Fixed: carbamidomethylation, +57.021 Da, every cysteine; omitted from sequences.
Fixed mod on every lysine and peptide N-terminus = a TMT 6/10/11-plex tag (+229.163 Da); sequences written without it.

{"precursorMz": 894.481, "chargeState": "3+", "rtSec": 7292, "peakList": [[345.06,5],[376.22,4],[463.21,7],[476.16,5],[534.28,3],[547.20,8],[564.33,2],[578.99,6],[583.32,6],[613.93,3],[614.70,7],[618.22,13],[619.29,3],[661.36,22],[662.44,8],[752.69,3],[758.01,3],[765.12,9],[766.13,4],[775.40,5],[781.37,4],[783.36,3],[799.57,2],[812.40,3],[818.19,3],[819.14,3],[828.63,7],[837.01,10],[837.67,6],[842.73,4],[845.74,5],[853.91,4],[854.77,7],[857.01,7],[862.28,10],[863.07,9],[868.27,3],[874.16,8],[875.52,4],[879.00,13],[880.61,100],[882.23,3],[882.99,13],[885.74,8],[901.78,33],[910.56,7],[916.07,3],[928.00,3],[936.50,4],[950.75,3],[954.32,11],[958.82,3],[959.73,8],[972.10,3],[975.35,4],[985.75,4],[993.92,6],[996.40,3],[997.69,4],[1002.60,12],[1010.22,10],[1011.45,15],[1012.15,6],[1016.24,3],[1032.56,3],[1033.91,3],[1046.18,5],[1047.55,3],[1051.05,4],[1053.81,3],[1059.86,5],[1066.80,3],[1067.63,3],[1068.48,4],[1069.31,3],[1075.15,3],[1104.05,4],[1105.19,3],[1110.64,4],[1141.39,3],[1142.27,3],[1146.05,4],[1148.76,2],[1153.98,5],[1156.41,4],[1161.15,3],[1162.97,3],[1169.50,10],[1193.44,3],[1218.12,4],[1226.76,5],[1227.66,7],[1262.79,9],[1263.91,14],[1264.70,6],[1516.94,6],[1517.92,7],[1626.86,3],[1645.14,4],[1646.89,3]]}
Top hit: DMAAFN[Deamidated]ERPIIFALSNPTSK
Confidence in the match: 0.98
Modified residues: deamidation on N6
Formula: C115[13C]8H195N27[15N]2O35S
Intensity explained: 46%
Source protein: NADP-dependent malic enzyme (Me1, P06801)
Species: Mus musculus
Measured neutral mass: 2680.421 Da
Stretches of unproven order: P9-A13
Ion assignments: 880.61 b6, 901.78 y14(2+), 661.36 y4, 1011.45 b16(2+), 618.22 b4, 954.32 b15(2+), 837.01 y13(2+), 862.28 y6 or b6-H2O, 1169.50 y19(2+), 765.12 b5, 547.20 b3, 662.44 y4 isotope, 463.21 y2, 910.56 b14(2+), 1516.94 y12, 775.40 y5, 345.06 b1, 476.16 b2, 766.13 b5 isotope, 376.22 y1, 853.91 b13(2+), 975.35 y7, 1032.56 y16(2+), 619.29 b4 isotope, 564.33 y3

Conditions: This sample is of Mus musculus origin. The sample: material: liver; strain: Collaborative Cross inbred strains (mixed); mixed: 10 Collaborative Cross mice of both sexes plus pooled reference channel. The digest was prepared with trypsin. Fragment spectra were generated by CID and measured on Orbitrap Fusion Lumos. The fragment scans are low resolution (about ±0.5 m/z).